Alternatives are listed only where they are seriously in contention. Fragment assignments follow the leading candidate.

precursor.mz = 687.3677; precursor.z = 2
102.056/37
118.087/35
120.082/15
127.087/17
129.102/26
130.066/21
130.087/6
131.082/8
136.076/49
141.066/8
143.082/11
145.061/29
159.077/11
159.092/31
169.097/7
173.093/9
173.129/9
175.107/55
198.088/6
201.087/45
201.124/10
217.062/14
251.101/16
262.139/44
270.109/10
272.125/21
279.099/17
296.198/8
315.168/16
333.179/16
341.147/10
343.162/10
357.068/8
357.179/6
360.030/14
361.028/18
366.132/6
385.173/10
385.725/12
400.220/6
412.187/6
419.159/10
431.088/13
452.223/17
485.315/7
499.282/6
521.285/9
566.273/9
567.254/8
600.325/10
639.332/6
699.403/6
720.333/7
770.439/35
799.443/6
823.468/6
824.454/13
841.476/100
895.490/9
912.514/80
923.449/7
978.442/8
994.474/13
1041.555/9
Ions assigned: 118.087 -> y1+, 175.107 -> y2+, 262.139 -> y3+, 333.179 -> y4+, 201.124 -> b2+, 485.315 -> b4+, 600.325 -> b5+, 699.403 -> b6+, 770.439 -> b7+, 385.725 -> b7++, 841.476 -> b8+, 912.514 -> b9+, 1041.555 -> b10+, 521.285 -> b10++, 315.168 -> y4-H2O+, 296.198 -> b3-H2O+, 823.468 -> b8-H2O+, 824.454 -> b8-NH3+, 895.490 -> b9-NH3+, 173.129 -> a2+, 131.082 -> AS-CO internal, 141.066 -> AS-H2O internal, 143.082 -> AA internal, 145.061 -> SG internal, 159.077 -> AS internal, 173.093 -> AE-CO internal, 201.087 -> AE internal, 272.125 -> AAE internal, 343.162 -> AAAE internal, 357.179 -> DVAA internal, 400.220 -> IK(carb)D internal, 102.056 -> E immonium
Putative IDs:
1. LSIK(carb)DVAAAEASGV	90%
Mods: carbamylation on K4 | Chemical formula: C58H100N16O22 | Precursor mass error: +0.8 ppm | Matched intensity: 62% | Cleavages seen: 11 of 13 | Source protein: Polyribonucleotide nucleotidyltransferase (pnp, Q9HV59) | Protein's organism: Pseudomonas aeruginosa | Measured neutral mass: 1372.721 Da

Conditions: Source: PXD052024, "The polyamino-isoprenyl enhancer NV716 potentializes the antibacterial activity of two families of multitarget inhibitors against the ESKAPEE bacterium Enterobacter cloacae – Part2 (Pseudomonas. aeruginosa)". Sample species: Pseudomonas aeruginosa BWHPSA046. Experimental condition: strain: PAO1; material: total cell lysate; extract: streptavidin enrichment of desthiobiotin-clicked proteins. Proteolysis: trypsin. The data come from Q Exactive Plus. These are deconvoluted peaks, so an ion of higher charge, the precursor included, can appear at its 1+ m/z.